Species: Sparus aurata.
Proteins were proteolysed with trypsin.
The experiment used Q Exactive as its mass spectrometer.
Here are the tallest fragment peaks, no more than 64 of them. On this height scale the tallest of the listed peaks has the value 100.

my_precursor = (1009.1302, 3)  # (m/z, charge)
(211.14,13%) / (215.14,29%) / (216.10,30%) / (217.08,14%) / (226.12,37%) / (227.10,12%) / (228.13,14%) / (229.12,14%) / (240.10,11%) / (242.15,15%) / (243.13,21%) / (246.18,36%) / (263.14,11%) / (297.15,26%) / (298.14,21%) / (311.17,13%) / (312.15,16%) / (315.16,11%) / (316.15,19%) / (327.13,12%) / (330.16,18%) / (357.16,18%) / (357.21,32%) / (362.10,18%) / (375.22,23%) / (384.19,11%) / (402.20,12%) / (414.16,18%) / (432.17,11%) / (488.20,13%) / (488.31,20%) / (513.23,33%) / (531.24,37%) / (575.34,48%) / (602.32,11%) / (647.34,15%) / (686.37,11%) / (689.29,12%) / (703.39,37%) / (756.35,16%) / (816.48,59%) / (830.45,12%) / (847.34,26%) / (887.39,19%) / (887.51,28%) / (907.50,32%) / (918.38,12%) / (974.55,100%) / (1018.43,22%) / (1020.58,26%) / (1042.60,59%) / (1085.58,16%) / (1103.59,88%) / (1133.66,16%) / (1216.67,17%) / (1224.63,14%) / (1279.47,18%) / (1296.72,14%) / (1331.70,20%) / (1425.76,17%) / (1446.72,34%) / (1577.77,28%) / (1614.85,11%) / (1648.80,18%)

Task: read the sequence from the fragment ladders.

The uncharged mass of the precursor at m/z 1009.1302 (3+) is 3024.369 Da.

y ladder (C-terminus first), start = water + proton (19.018):
y2 246.18: +227.16 = maybe K + V; order not shown
y3 375.22: +129.04 = E
y4 488.31: +113.09 = L/I
y5 575.34: +87.03 = S
y6 703.39: +128.05 = Q
y7 816.48: +113.09 = L/I
y8 887.51: +71.03 = A
y9 974.55: +87.04 = S
y10 1103.59: +129.04 = E
y11 1216.67: +113.08 = L/I
y12 1331.70: +115.03 = D
y13 1446.72: +115.02 = D
y14 1577.77: +131.05 = M
y15 1648.80: +71.03 = A
End of the y ladder to MH+: 1376.58 = an unresolved gap

b ladder as read from the N-terminus, with a proton (1.007) as the base:
b? 315.16: +314.15 = maybe Q + W; order not shown
b? 402.20: +87.04 = S
b? 531.24: +129.04 = E
b? 756.35: +225.11 = maybe P + Q; order not shown
b? 887.39: +131.04 = M
b? 1018.43: +131.04 = M

Across the two ladders, b 1018.43 to the complement of y 1648.80: 359.15 = an unresolved gap

Putting the steps together: <314.15>SE<225.11>MM<359.15>AMDDLESALQSLE<227.16>. This is not a full sequence. Mass does not tell L from I, so L stands for either.

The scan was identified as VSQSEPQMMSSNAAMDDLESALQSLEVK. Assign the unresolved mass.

The gap of 314.15 is VSQ, calculated 314.159.
The gap of 225.11 is PQ, calculated 225.111.
The gap of 359.15 is SSNA, calculated 359.144.
The gap of 227.16 is VK, calculated 227.163.
Whole peptide: calculated 3024.373 Da, measured 3024.369.

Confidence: 99%
Fragment annotation: {"int. LE-CO": 215.14, "int. SQ": 216.10, "int. SE": 217.08, "int. PQ": 226.12, "int. EP": 227.10, "int. DL": 229.12, "int. LQ": 242.15, "int. LE": 243.13, "y2": 246.18, "b3-H2O": 297.15, "b3-NH3": 298.14, "int. LES-H2O": 312.15, "b3": 315.16, "int. LES": 330.16, "int. PQM": 357.16, "y3-H2O": 357.21, "int. MDD": 362.10, "y3": 375.22, "b4-H2O": 384.19, "b4": 402.20, "int. SQSE": 432.17, "int. PQMM": 488.20, "y4": 488.31, "b5-H2O": 513.23, "b5": 531.24, "y5": 575.34, "y6-NH3": 686.37, "y6": 703.39, "b7": 756.35, "y7": 816.48, "b8": 887.39, "y8": 887.51, "y9": 974.55, "b9": 1018.43, "y10-H2O": 1085.58, "y10": 1103.59, "y11": 1216.67, "y12": 1331.70, "y13": 1446.72, "y14": 1577.77, "y15": 1648.80}